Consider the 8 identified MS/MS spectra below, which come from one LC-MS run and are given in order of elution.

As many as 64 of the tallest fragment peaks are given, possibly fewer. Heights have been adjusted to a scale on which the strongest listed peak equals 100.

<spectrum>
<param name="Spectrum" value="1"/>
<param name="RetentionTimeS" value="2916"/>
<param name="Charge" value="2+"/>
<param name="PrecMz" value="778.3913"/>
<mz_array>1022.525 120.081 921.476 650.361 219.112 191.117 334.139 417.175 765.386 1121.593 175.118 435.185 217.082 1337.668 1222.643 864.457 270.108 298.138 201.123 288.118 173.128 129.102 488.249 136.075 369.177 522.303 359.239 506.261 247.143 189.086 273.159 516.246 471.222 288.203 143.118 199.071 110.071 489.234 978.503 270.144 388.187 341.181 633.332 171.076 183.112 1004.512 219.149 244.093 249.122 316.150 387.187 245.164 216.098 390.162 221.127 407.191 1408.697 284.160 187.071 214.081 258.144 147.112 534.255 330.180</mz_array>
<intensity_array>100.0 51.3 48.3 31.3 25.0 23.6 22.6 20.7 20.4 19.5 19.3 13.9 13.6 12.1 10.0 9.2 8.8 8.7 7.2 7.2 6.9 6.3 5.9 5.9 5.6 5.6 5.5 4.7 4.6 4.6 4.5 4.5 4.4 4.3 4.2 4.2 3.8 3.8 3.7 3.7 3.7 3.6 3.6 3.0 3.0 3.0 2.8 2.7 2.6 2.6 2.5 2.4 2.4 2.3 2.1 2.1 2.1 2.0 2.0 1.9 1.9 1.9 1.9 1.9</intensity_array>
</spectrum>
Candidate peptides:
- FADTVTGVDQYAIR, firm
Modifications: none
Elemental formula: C69H106N18O23
Error: +0.1 ppm
Share of listed intensity explained: 87%
Backbone bonds with an ion: 13 of 13
Identified fragments: imm(F) at 120.081, imm(Y) at 136.075, int. TV-CO at 173.128, y1 at 175.118, int. TV-H2O at 183.112, int. AD at 187.071, int. DT-CO at 189.086, a2 at 191.117, int. DT-H2O at 199.071, int. TV at 201.123, int. DQ-CO at 216.098, int. DT at 217.082, b2 at 219.112, int. DQ at 244.093, int. VTG at 258.144, int. ADT-H2O at 270.108, int. ADT at 288.118, y2 at 288.203, int. DTV-H2O at 298.138, int. DTV at 316.150, b3 at 334.139, y3 at 359.239, int. ADTV at 387.187, a4 at 407.191, b4-H2O at 417.175, b4 at 435.185, a5 at 506.261, b5-H2O at 516.246, y4 at 522.303, b5 at 534.255, y5-NH3 at 633.332, y5 at 650.361, y6 at 765.386, y7 at 864.457, y8 at 921.476, y9-H2O at 1004.512, y9 at 1022.525, y10 at 1121.593, y11 at 1222.643, y12 at 1337.668, y13 at 1408.697

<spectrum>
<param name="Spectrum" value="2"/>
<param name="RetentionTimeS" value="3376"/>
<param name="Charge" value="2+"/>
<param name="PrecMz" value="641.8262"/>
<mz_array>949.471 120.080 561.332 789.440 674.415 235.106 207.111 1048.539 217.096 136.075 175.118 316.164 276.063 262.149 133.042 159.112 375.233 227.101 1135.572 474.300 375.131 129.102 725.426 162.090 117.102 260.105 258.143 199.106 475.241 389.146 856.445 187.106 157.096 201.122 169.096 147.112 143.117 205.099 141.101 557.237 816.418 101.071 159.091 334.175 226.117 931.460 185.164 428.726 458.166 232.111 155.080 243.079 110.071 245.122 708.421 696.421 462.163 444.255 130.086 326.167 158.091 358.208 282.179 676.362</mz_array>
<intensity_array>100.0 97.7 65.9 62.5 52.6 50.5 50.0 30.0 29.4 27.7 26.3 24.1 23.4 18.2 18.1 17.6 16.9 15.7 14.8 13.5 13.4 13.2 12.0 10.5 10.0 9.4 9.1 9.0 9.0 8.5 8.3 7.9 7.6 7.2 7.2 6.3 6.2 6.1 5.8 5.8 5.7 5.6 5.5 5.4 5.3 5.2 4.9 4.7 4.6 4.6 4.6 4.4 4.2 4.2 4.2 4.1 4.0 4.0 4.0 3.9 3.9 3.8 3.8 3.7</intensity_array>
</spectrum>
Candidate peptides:
- FSVC[+57.0215]DISVISR, firm
Modifications: carbamidomethylation on C4
Elemental formula: C55H91N15O18S
Error: -0.7 ppm
Share of listed intensity explained: 78%
Backbone bonds with an ion: 10 of 10
Identified fragments: imm(F) at 120.080, imm(C(cam)) at 133.042, y1-NH3 at 158.091, int. SV-CO at 159.112, int. SV-H2O at 169.096, y1 at 175.118, int. SV at 187.106, int. IS at 201.122, a2 at 207.111, b2-H2O at 217.096, int. VC[+57.0215]-CO at 232.111, b2 at 235.106, y2-NH3 at 245.122, int. VC[+57.0215] at 260.105, y2 at 262.149, int. C[+57.0215]D at 276.063, b3-H2O at 316.164, b3 at 334.175, y3-NH3 at 358.208, int. VC[+57.0215]D at 375.131, y3 at 375.233, int. C[+57.0215]DI at 389.146, int. SVC[+57.0215]D at 462.163, y4 at 474.300, y8^2+ at 475.241, y5 at 561.332, y6 at 674.415, y7 at 789.440, y8-H2O at 931.460, y8 at 949.471, y9 at 1048.539, y10 at 1135.572

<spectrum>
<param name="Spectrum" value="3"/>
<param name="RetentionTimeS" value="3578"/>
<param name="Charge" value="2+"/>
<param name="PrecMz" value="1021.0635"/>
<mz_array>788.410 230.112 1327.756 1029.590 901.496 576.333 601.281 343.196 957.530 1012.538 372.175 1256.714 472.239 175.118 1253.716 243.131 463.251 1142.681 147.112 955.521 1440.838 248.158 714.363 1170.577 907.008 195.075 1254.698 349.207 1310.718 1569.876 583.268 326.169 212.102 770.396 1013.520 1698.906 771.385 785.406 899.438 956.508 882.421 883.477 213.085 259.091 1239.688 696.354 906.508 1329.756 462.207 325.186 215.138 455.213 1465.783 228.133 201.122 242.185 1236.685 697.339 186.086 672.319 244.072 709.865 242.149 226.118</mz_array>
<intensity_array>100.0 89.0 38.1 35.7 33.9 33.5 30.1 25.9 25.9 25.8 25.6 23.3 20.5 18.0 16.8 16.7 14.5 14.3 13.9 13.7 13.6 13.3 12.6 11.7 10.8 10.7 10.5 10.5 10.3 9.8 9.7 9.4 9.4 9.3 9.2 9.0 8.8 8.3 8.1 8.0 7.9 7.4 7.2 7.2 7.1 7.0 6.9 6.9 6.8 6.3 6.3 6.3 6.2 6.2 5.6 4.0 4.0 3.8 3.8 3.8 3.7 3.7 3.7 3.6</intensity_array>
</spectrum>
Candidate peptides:
- TQLEEIANIKLPDLNTTK, firm
Modifications: none
Elemental formula: C89H153N23O31
Error: +1.1 ppm
Share of listed intensity explained: 85%
Backbone bonds with an ion: 15 of 17
Identified fragments: y1 at 147.112, int. AN at 186.086, b2-H2O at 212.102, b2-NH3 at 213.085, int. LE-CO at 215.138, int. NI at 228.133, b2 at 230.112, int. QL at 242.149, int. IK at 242.185, int. LE at 243.131, y2 at 248.158, int. EE at 259.091, b3-H2O at 325.186, b3-NH3 at 326.169, b3 at 343.196, y3 at 349.207, int. LEE at 372.175, b4-NH3 at 455.213, y4 at 463.251, b4 at 472.239, y5 at 576.333, b5-H2O at 583.268, b5 at 601.281, b6-H2O at 696.354, b6-NH3 at 697.339, b6 at 714.363, y7-H2O at 770.396, y7-NH3 at 771.385, b7 at 785.406, y7 at 788.410, b8-NH3 at 882.421, y8-H2O at 883.477, b8 at 899.438, y8 at 901.496, y16^2+ at 906.508, y16^2+ isotope at 907.008, b9 at 1012.538, y9 at 1029.590, y10 at 1142.681, b11-NH3 at 1236.685, y11-NH3 at 1239.688, b11 at 1253.716, y11 at 1256.714, y12-NH3 at 1310.718, y12 at 1327.756, y13 at 1440.838, b13 at 1465.783, y14 at 1569.876, y15 at 1698.906

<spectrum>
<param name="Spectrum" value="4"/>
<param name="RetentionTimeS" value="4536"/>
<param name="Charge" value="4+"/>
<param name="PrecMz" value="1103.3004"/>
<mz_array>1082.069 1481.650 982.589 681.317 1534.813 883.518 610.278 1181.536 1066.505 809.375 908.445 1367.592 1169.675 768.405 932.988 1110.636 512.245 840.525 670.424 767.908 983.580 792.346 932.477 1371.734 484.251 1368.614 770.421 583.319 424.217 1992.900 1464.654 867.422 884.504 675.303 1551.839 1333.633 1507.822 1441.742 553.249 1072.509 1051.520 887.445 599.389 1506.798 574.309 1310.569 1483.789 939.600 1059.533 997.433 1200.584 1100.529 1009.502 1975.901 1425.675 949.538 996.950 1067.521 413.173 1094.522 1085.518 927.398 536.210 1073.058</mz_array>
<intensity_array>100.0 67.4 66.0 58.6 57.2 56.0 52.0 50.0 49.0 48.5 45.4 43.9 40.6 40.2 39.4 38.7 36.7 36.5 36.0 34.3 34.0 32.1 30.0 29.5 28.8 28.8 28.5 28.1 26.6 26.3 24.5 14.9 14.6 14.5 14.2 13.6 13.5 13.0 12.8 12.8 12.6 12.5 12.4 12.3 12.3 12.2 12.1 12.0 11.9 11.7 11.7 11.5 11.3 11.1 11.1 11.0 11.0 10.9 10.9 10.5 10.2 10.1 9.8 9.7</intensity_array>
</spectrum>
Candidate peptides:
- GVNRFPVLVQFNYPVTWVVTTPSNNVNGEDGTVQAGEYNK, good
Modifications: none
Elemental formula: C198H297N53O62
Error: +0.2 ppm
Share of listed intensity explained: 60%
Backbone bonds with an ion: 19 of 39
Identified fragments: int. PSNN at 413.173, y3 at 424.217, int. PVTW at 484.251, int. PSNNV at 512.245, b5 at 574.309, int. PVTWV at 583.319, y5 at 610.278, y13-H2O^2+ at 675.303, y6 at 681.317, b13^2+ at 767.908, b13^2+ isotope at 768.405, b7 at 770.421, y7-NH3 at 792.346, y7 at 809.375, b8 at 883.518, y8 at 908.445, b9 at 982.589, y19^2+ at 996.950, y9 at 1009.502, y10 at 1066.505, b10 at 1110.636, y11 at 1181.536, y12 at 1310.569, y13 at 1367.592, b12 at 1371.734, y14 at 1481.650, b13 at 1534.813, y19-NH3 at 1975.901, y19 at 1992.900
Likely co-fragmented peptide: LKPPFPAGVGLFGC[+57.0215]PSTVTNVETVAVAPTILR/3 at m/z 1103.61, with y5 at 599.389, y6 at 670.424, y8 at 840.525, y9 at 939.600

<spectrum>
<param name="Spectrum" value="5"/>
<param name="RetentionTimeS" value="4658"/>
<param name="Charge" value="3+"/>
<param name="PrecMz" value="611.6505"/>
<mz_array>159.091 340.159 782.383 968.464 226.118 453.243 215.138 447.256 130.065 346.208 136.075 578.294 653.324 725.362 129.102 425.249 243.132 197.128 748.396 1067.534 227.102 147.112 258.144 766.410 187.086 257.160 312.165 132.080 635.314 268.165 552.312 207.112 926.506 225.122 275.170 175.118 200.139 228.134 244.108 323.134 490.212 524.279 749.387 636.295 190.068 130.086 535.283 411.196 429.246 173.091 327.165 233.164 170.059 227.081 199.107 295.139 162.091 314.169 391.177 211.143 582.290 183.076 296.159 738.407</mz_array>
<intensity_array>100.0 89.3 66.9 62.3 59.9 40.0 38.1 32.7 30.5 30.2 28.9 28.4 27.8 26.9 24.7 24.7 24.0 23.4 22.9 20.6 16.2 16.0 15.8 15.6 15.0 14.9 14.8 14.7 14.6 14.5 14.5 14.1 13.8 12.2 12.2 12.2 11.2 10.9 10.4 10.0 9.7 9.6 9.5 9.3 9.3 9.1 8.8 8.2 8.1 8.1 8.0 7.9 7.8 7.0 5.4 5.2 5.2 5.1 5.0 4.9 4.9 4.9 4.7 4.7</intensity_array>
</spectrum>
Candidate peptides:
- ELAPQNIVWGFMTAQK, firm
Modifications: none
Elemental formula: C84H129N21O23S
Error: +0.3 ppm
Share of listed intensity explained: 73%
Backbone bonds with an ion: 12 of 15
Identified fragments: y1-H2O at 129.102, y1-NH3 at 130.086, y1 at 147.112, imm(W) at 159.091, int. TA at 173.091, int. NI-CO at 200.139, a2 at 215.138, b2-H2O at 225.122, int. PQ at 226.118, int. NI at 228.134, b2 at 243.132, int. WG at 244.108, y2-H2O at 257.160, y2-NH3 at 258.144, y2 at 275.170, b3-H2O at 296.159, b3 at 314.169, int. PQN at 340.159, y3 at 346.208, int. WGF at 391.177, int. APQN at 411.196, y4-H2O at 429.246, y4 at 447.256, int. PQNI at 453.243, int. PQNIV at 552.312, y5 at 578.294, b6-H2O at 635.314, b6-NH3 at 636.295, b6 at 653.324, y6 at 725.362, a7 at 738.407, b7-H2O at 748.396, b7-NH3 at 749.387, b7 at 766.410, y7 at 782.383, y8 at 968.464, y9 at 1067.534

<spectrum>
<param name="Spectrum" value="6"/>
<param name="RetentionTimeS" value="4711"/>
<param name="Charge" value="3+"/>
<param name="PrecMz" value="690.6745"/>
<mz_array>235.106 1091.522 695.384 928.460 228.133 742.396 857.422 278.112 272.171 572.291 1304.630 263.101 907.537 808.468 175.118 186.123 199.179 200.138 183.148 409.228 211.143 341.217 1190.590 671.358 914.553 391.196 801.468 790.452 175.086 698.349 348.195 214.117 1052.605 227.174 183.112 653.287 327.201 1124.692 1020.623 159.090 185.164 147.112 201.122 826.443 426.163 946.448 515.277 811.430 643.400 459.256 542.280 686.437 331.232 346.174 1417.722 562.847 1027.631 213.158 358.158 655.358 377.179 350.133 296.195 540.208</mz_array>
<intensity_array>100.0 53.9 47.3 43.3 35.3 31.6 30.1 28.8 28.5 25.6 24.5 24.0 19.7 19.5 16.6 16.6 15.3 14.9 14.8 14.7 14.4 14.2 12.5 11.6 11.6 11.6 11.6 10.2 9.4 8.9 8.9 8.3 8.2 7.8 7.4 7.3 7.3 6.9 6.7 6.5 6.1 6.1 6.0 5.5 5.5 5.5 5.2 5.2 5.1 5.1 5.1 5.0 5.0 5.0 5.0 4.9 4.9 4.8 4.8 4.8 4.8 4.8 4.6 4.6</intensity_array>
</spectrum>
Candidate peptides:
- DFYNLINVYADAVYHPR, firm
Modifications: none
Elemental formula: C97H136N24O27
Error: +0.5 ppm
Share of listed intensity explained: 64%
Backbone bonds with an ion: 15 of 16
Identified fragments: y1 at 175.118, int. NV-CO at 186.123, int. NL-CO at 200.138, int. NV at 214.117, int. NL at 228.133, a2 at 235.106, b2 at 263.101, y2 at 272.171, int. YN at 278.112, int. INV at 327.201, int. NLI at 341.217, int. YAD at 350.133, int. NVY at 377.179, int. YNL at 391.196, y3 at 409.228, b3 at 426.163, b4 at 540.208, y4 at 572.291, b5 at 653.287, y5 at 671.358, y6 at 742.396, y7 at 857.422, y8 at 928.460, y9 at 1091.522, y10 at 1190.590, y11 at 1304.630, y12 at 1417.722
Likely co-fragmented peptide: ILKPPVFEQLVIPLYFR/3 at m/z 691.42, with b2 at 227.174, y5 at 695.384, y6 at 808.468, y7 at 907.537, y8 at 1020.623, b9 at 1052.605

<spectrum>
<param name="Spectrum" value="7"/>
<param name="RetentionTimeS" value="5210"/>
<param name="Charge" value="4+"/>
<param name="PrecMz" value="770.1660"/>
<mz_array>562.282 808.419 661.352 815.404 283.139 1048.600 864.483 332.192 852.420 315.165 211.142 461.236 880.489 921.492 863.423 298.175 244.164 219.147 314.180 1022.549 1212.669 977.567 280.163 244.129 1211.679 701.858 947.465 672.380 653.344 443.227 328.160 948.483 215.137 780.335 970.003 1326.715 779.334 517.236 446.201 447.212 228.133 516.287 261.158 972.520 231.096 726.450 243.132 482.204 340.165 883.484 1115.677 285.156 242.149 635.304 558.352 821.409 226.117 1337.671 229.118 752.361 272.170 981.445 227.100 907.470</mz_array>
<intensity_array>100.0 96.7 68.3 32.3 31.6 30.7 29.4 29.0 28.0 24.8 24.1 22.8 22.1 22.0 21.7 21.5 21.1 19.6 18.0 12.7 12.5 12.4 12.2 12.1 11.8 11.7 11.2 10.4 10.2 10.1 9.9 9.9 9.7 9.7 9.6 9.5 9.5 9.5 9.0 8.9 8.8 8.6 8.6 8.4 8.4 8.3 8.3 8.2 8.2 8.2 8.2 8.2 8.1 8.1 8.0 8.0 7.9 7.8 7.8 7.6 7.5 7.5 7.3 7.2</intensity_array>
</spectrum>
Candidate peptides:
- LSPISLNQNIDYKDIDLLTLFVTEQGK, good
Modifications: none
Elemental formula: C139H225N33O45
Error: +0.5 ppm
Share of listed intensity explained: 41%
Backbone bonds with an ion: 8 of 26
Identified fragments: b3-H2O at 280.163, b3 at 298.175, y3-H2O at 314.180, y3-NH3 at 315.165, y3 at 332.192, y4-H2O at 443.227, y4 at 461.236, y5 at 562.282, y6 at 661.352, y7 at 808.419, y8 at 921.492, y9 at 1022.549

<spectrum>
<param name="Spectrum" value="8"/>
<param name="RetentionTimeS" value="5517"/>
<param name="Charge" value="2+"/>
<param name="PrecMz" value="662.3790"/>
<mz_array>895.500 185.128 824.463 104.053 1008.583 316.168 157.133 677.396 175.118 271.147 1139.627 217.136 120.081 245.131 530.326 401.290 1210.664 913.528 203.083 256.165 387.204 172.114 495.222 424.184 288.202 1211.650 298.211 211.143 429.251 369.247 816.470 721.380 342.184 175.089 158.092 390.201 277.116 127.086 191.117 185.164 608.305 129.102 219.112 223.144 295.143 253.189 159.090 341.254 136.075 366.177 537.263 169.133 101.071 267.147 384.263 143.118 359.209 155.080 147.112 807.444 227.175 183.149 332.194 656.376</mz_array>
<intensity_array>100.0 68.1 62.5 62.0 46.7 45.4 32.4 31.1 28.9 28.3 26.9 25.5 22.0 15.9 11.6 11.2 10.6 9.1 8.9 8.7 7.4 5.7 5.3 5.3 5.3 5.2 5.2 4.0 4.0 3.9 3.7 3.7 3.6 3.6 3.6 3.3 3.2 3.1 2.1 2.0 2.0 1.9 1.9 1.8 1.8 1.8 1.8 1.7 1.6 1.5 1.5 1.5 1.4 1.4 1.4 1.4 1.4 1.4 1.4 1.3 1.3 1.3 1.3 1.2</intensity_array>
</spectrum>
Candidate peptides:
- LAMLAFFELLR, firm
Modifications: none
Elemental formula: C64H102N14O14S
Error: +1.0 ppm
Share of listed intensity explained: 86%
Backbone bonds with an ion: 10 of 10
Identified fragments: imm(M) at 104.053, imm(F) at 120.081, a2 at 157.133, y1-NH3 at 158.092, int. AM-CO at 175.089, y1 at 175.118, b2 at 185.128, int. AF-CO at 191.117, int. AM at 203.083, int. ML-CO at 217.136, int. AF at 219.112, int. LL at 227.175, int. ML at 245.131, int. FF-CO at 267.147, int. FE at 277.116, y2 at 288.202, int. FF at 295.143, b3 at 316.168, int. LAF at 332.194, int. AFF at 366.177, y3-NH3 at 384.263, int. AMLA at 387.204, int. FEL at 390.201, y3 at 401.290, int. FFE at 424.184, b4 at 429.251, int. AFFE at 495.222, y4 at 530.326, y5 at 677.396, y6-NH3 at 807.444, y6 at 824.463, y7 at 895.500, y8 at 1008.583, y9 at 1139.627, y10 at 1210.664

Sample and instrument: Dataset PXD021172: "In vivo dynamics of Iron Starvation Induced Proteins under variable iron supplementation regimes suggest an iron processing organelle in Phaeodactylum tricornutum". Sample organism: Phaeodactylum tricornutum. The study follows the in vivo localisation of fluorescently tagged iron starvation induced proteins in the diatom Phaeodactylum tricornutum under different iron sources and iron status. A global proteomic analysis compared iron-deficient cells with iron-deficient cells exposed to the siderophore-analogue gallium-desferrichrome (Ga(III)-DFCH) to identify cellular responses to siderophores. Recorded for this sample: material: cells. Peptides were generated by digestion with trypsin. Mass spectrometer: Q Exactive Plus.